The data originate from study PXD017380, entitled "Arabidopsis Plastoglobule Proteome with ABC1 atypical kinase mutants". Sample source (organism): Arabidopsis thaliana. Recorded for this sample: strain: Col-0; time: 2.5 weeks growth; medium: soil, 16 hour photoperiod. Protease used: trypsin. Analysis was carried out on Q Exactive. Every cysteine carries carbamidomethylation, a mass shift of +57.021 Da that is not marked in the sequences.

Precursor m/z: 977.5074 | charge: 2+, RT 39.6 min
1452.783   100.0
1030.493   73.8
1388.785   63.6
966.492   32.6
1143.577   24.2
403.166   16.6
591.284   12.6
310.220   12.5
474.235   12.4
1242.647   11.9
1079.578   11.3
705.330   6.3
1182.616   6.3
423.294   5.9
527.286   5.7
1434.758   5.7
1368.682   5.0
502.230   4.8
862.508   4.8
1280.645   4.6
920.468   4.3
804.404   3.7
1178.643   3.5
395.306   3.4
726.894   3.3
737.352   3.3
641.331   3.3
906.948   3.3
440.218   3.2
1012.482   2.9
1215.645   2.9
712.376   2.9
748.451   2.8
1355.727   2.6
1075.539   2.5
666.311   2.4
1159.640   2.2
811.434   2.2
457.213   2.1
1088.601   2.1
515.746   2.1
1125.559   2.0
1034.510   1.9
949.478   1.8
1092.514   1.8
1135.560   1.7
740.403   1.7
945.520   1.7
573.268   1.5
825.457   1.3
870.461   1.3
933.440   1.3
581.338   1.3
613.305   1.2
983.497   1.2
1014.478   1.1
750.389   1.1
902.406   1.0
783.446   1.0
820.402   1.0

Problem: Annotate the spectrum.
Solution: {"b(4)": 403.17, "internal-PEVN": 440.22, "b(5)": 502.23, "y(9)^2": 515.75, "y(5)-64": 527.29, "y(5)-18": 573.27, "y(5)": 591.28, "y(6)-64": 641.33, "internal-PEVNPE": 666.31, "y(6)": 705.33, "b(7)": 712.38, "y(13)^2": 726.89, "a(8)": 783.45, "y(7)": 804.40, "b(8)": 811.43, "y(8)": 933.44, "y(9)-64": 966.49, "y(9)-18": 1012.48, "y(9)": 1030.49, "y(10)-64": 1079.58, "y(10)-18": 1125.56, "y(10)": 1143.58, "y(11)-64": 1178.64, "y(11)": 1242.65, "y(12)": 1355.73, "y(13)-64": 1388.79, "y(13)-18": 1434.76, "y(13)": 1452.78}

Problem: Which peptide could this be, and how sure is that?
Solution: MVDGVPLVIPEVNPEAM[+15.9949]K - confident

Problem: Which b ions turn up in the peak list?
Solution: b4, b5, b7 and b8.

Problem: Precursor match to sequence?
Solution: Since the calculated m/z is 977.5048, the error works out to +2.6 ppm.